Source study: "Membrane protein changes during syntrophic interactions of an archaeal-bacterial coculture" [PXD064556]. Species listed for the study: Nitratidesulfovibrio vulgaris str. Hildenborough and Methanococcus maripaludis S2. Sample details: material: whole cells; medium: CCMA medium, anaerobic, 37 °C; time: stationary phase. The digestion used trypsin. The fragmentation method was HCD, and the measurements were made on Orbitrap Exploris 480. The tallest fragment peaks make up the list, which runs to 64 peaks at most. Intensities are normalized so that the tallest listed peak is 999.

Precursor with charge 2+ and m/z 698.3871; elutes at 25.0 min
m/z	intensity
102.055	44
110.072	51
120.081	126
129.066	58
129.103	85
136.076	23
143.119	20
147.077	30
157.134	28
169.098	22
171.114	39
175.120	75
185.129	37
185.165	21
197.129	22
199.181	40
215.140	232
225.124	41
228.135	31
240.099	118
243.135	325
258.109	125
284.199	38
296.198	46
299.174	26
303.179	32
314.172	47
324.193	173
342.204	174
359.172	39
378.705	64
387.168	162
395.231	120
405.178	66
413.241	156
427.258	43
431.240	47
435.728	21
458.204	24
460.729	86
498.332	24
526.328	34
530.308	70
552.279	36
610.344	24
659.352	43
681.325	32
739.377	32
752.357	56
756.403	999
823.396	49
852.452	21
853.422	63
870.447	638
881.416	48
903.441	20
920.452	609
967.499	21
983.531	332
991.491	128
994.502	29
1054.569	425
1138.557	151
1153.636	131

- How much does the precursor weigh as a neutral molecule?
  1394.760 Da, calculated as (m/z − 1.00728) × 2.

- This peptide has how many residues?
  The peptide is 13 residues long.

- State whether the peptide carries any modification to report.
  Modifications to report: none.

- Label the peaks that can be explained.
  [(175.120, "y1"), (303.179, "y3"), (431.240, "y4"), (530.308, "y5"), (659.352, "y6"), (756.403, "y7"), (378.705, "y7++"), (870.447, "y8"), (435.728, "y8++"), (983.531, "y9"), (1054.569, "y10"), (1153.636, "y11"), (243.135, "b2"), (342.204, "b3"), (413.241, "b4"), (526.328, "b5"), (739.377, "y7-NH3"), (853.422, "y8-NH3"), (225.124, "b2-H2O"), (324.193, "b3-H2O"), (395.231, "b4-H2O"), (102.055, "a1"), (215.140, "a2"), (498.332, "a5"), (129.066, "int(GA)"), (143.119, "int(VA-CO)"), (157.134, "int(AL-CO)"), (171.114, "int(VA)"), (185.129, "int(AL)"), (228.135, "int(LN)"), (284.199, "int(LVA)"), (299.174, "int(ALN)")]

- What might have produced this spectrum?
  ELVALNPEVQGAR
Estimated confidence: 0.99
Another precursor seems to contribute: EQFAPAAETFER, charge 2, m/z 698.34; its peaks: b2 258.109, b3 405.178, y4 552.279, y5 681.325, y6 752.357, y7 823.396, y8 920.452, y9 991.491, y10 1138.557